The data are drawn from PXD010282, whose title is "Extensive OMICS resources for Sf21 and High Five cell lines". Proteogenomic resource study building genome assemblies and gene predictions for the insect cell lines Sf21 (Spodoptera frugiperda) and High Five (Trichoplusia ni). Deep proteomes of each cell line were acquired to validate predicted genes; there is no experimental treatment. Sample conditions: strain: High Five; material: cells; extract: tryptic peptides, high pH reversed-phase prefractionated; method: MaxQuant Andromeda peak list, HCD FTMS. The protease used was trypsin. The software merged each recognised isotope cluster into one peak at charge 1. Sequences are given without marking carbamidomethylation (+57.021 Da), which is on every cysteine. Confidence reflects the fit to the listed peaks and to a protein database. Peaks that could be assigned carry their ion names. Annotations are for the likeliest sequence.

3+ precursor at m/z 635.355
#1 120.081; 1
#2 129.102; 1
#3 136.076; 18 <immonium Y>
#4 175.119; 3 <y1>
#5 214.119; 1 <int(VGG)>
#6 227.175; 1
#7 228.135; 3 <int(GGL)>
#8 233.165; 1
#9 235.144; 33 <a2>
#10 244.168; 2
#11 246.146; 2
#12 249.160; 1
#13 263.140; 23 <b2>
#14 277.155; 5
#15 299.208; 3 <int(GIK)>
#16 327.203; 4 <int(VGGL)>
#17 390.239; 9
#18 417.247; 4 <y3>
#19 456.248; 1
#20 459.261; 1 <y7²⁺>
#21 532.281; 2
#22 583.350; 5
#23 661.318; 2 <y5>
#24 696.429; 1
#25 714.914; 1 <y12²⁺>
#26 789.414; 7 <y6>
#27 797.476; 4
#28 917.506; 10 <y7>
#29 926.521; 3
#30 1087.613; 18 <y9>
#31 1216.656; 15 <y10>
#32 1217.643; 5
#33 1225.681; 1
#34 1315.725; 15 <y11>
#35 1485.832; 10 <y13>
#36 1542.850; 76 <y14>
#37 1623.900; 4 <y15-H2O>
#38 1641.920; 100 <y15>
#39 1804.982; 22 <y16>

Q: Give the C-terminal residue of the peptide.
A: Arginine, i.e. R.

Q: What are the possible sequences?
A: VYVGGLVEGIKKEDLER
Estimated confidence: confident